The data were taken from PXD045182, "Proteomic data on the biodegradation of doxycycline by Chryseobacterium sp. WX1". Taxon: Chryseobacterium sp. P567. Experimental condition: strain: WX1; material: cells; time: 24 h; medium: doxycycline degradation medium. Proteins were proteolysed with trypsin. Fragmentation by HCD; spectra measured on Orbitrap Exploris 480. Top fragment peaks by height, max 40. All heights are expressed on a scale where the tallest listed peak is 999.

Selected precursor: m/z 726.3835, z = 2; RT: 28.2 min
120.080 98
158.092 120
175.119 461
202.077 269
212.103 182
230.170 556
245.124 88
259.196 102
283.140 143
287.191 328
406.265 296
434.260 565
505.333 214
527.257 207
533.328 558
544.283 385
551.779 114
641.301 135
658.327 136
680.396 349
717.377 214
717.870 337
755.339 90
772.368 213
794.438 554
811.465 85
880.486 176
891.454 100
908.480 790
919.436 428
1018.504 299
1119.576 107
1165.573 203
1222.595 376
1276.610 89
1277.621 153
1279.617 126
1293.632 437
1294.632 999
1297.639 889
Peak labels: 908.480 -> b6; 434.260 -> b2; 533.328 -> b3; 230.170 -> whole tag; 794.438 -> b5; 175.119 -> y1; 919.436 -> y8; 544.283 -> y5; 680.396 -> b4; 717.870 -> prec-NH3 2+; 287.191 -> b1; 1018.504 -> y9; 406.265 -> a2; 717.377 -> prec-H2O 2+; 505.333 -> a3; 772.368 -> y7; 527.257 -> y5-NH3; 1165.573 -> y10; 212.103 -> int. NP; 880.486 -> a6; 283.140 -> int. PNA; 658.327 -> y6; 641.301 -> y6-NH3; 158.092 -> y1-NH3; 1119.576 -> b8; 259.196 -> a1; 891.454 -> b6-NH3; 120.080 -> immonium F; 755.339 -> y7-NH3; 245.124 -> y2-NH3
Putative peptide: [TMT6plex]-GFVFNNPNASR
Estimated probability: 99%
Elemental formula: C62[13C]4H99N18[15N]O18 | Matched intensity: 70% | Backbone bonds with an ion: 8 of 10 | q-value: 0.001 | Measured neutral mass: 1450.752 Da | Order not shown by the fragments: P7-N8, A9-S10